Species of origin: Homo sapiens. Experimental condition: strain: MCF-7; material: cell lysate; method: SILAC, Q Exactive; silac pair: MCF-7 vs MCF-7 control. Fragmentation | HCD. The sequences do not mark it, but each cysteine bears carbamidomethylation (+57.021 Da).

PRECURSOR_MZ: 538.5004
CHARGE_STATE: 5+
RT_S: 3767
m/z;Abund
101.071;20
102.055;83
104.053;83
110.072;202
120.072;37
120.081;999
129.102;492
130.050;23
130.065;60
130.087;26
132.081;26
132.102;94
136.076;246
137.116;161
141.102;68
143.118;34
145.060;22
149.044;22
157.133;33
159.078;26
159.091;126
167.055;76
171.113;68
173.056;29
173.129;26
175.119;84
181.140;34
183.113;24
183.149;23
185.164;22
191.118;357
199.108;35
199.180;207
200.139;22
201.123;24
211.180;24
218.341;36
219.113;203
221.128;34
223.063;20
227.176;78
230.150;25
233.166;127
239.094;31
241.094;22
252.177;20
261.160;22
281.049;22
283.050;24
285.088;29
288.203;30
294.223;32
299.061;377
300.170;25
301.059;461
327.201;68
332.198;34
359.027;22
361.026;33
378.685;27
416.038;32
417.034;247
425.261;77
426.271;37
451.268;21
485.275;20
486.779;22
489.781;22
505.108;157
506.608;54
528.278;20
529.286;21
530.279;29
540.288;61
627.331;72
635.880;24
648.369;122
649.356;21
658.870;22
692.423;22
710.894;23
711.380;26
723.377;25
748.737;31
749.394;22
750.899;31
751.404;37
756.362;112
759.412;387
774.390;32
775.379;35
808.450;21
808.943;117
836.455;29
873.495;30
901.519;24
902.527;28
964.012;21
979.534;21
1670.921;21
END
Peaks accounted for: Q immonium (101.071), H immonium (110.072), F immonium (120.081), W immonium (159.091), y1 (175.119), a2 (191.118), b2 (219.113), y2 (288.203), internal-PTK (327.201), b3 (332.198), y6^2 (378.685), y3 (425.261), internal-PTKV (426.271), y13^3 (506.608), b9-17^2 (528.278), y4 (540.288), y17^3 (648.369), y12^2 (710.894), y19^3 (748.737), y13-17^2 (750.899), y13-17^2 13C (751.404), y6 (756.362), y13^2 (759.412), y14^2 (808.943), b15-17^2 (873.495)
Ranked matches:
1. AFLLWDPTKVPPRLQAVTDDHIR (confidence 0.99)
Elemental formula: C124H194N34O33; Monoisotopic mass: 2687.4548 Da; Precursor mass error: +4.0 ppm; Explained intensity: 42%; Source protein: Flavin reductase (NADPH) (BLVRB, P30043); Protein positions: 112-134; Observed mass: 2687.466 Da; Order taken from the database: A1-F2, W5-D6, P7-K9, P12-V17, T18-D19